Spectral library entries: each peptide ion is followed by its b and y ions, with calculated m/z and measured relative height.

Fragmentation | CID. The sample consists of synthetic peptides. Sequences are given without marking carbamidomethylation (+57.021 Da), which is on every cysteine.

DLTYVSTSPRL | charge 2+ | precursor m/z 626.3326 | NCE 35
    mz[229.118] = 5 = b2
    mz[288.203] = 2 = y2
    mz[330.166] = 12 = b3
    mz[385.256] = 48 = y3
    mz[461.753] = 3 = y8²⁺
    mz[472.288] = 48 = y4
    mz[493.229] = 17 = b4
    mz[512.277] = 22 = y9²⁺
    mz[560.785] = 19 = b10²⁺
    mz[568.819] = 2 = y10²⁺
    mz[573.336] = 26 = y5
    mz[592.298] = 56 = b5
    mz[660.367] = 100 = y6
    mz[679.330] = 16 = b6
    mz[759.436] = 59 = y7
    mz[780.377] = 12 = b7
    mz[867.409] = 20 = b8
    mz[922.499] = 27 = y8
    mz[1023.547] = 13 = y9
    mz[1120.563] = 1 = b10

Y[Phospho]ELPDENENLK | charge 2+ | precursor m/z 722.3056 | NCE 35
    mz[373.080] = 37 = b2
    mz[374.240] = 3 = y3
    mz[479.727] = 3 = y8²⁺
    mz[486.164] = 18 = b3
    mz[503.282] = 2 = y4
    mz[536.269] = 25 = y9²⁺
    mz[600.791] = 2 = y10²⁺
    mz[617.325] = 4 = y5
    mz[698.243] = 2 = b5
    mz[746.368] = 2 = y6
    mz[827.286] = 3 = b6
    mz[861.395] = 3 = y7
    mz[941.329] = 3 = b7
    mz[958.448] = 100 = y8
    mz[1070.371] = 2 = b8
    mz[1071.532] = 11 = y9
    mz[1184.414] = 1 = b9
    mz[1297.498] = 3 = b10

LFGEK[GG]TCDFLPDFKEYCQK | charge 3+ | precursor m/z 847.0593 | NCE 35
    mz[261.160] = 5 = b2
    mz[318.181] = 3 = b3
    mz[428.205] = 3 = y6²⁺
    mz[435.202] = 3 = y3
    mz[447.224] = 4 = b4
    mz[475.724] = 1 = b7²⁺
    mz[501.739] = 36 = y7²⁺
    mz[533.237] = 2 = b8²⁺
    mz[559.253] = 3 = y8²⁺
    mz[598.265] = 13 = y4
    mz[606.771] = 3 = b9²⁺
    mz[607.779] = 100 = y9²⁺
    mz[663.313] = 3 = b10²⁺
    mz[664.321] = 14 = y10²⁺
    mz[689.362] = 12 = b5
    mz[711.840] = 3 = b11²⁺
    mz[727.308] = 13 = y5
    mz[737.855] = 33 = y11²⁺
    mz[769.353] = 3 = b12²⁺
    mz[790.409] = 14 = b6
    mz[795.369] = 5 = y12²⁺
    mz[855.403] = 3 = y6
    mz[875.384] = 20 = y13²⁺
    mz[906.935] = 1 = b14²⁺
    mz[925.908] = 52 = y14²⁺
    mz[950.440] = 3 = b7
    mz[1002.471] = 8 = y7
    mz[1052.988] = 2 = b16²⁺
    mz[1065.467] = 13 = b8
    mz[1111.498] = 6 = y16²⁺
    mz[1117.498] = 4 = y8
    mz[1140.009] = 89 = y17²⁺
    mz[1197.032] = 7 = b18²⁺
    mz[1212.535] = 7 = b9
    mz[1213.543] = 11 = y18²⁺
    mz[1214.551] = 42 = y9
    mz[1325.620] = 22 = b10
    mz[1327.635] = 6 = y10
    mz[1537.699] = 4 = b12

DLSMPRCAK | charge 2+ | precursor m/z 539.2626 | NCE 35
    mz[229.118] = 11 = b2
    mz[316.150] = 23 = b3
    mz[378.181] = 2 = y3
    mz[381.691] = 12 = y6²⁺
    mz[425.207] = 58 = y7²⁺
    mz[430.691] = 2 = b7²⁺
    mz[447.191] = 1 = b4
    mz[481.749] = 100 = y8²⁺
    mz[534.282] = 1 = y4
    mz[631.334] = 65 = y5
    mz[700.345] = 2 = b6
    mz[762.375] = 14 = y6
    mz[849.407] = 32 = y7
    mz[860.375] = 2 = b7
    mz[931.412] = 10 = b8

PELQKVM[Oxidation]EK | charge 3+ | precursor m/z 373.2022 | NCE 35
    mz[138.581] = 1 = y2²⁺
    mz[147.113] = 47 = y1
    mz[212.099] = 1 = y3²⁺
    mz[227.103] = 100 = b2
    mz[261.633] = 12 = y4²⁺
    mz[276.155] = 23 = y2
    mz[298.674] = 3 = b5²⁺
    mz[325.681] = 6 = y5²⁺
    mz[340.187] = 26 = b3
    mz[348.208] = 8 = b6²⁺
    mz[389.710] = 6 = y6²⁺
    mz[421.726] = 6 = b7²⁺
    mz[423.191] = 25 = y3
    mz[446.252] = 81 = y7²⁺
    mz[468.245] = 13 = b4
    mz[486.247] = 24 = b8²⁺
    mz[510.773] = 69 = y8²⁺
    mz[522.259] = 28 = y4
    mz[596.340] = 7 = b5
    mz[650.354] = 11 = y5
    mz[695.409] = 1 = b6

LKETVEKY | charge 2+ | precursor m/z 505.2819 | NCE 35
    mz[182.081] = 10 = y1
    mz[242.186] = 26 = b2
    mz[286.176] = 3 = b5²⁺
    mz[310.176] = 17 = y2
    mz[371.229] = 17 = b3
    mz[414.745] = 9 = b7²⁺
    mz[439.219] = 13 = y3
    mz[448.740] = 38 = y7²⁺
    mz[472.277] = 4 = b4
    mz[538.287] = 9 = y4
    mz[571.345] = 13 = b5
    mz[639.335] = 31 = y5
    mz[700.388] = 26 = b6
    mz[768.377] = 100 = y6
    mz[828.483] = 23 = b7
    mz[896.472] = 5 = y7